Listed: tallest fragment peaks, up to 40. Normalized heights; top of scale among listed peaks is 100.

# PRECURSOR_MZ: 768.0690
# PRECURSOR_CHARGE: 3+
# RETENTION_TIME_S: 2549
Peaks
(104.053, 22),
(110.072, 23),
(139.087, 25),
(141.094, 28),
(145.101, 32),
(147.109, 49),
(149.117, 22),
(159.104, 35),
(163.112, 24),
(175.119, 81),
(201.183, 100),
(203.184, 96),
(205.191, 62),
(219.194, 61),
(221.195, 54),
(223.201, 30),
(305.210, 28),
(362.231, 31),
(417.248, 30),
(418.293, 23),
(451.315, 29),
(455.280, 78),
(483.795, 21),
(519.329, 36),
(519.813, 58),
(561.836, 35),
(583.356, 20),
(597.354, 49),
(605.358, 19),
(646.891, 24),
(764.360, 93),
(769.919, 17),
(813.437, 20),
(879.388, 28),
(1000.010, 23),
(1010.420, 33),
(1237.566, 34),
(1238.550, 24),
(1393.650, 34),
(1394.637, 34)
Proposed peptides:
1. [iTRAQ8plex]-GK[iTRAQ8plex]DGVGAVMDSMELER (0.99)
PTMs: an iTRAQ 8-plex tag on the N-terminus and an iTRAQ 8-plex tag on K2
Elemental formula: C82[13C]14H164N26[15N]2O32S2
Precursor error: -2.9 ppm
Matched intensity: 43%
Cleavages seen: 13 of 15
Stretches of unproven order: K2-D3, M12-E13
Assignments: 104.053 [imm M] | 175.119 [y1] | 305.210 [cleaved tag] | 362.231 [b1] | 417.248 [y3] | 455.280 [b3^2+] | 483.795 [b4^2+] | 561.836 [b6^2+] | 597.354 [b7^2+] | 646.891 [b8^2+] | 764.360 [y6] | 769.919 [b10^2+] | 813.437 [b11^2+] | 879.388 [y7] | 1000.010 [b14^2+] | 1010.420 [y8] | 1237.566 [y11] | 1393.650 [y13]

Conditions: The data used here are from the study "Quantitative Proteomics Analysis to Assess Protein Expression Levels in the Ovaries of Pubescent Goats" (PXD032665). The sample was sourced from Capra hircus. Conditions of this sample: strain: Anhui white goat; material: ovary; itraq mix: prepubertal and pubertal ovaries. The peptides result from digestion with trypsin. Note that the instrument was Q Exactive HF.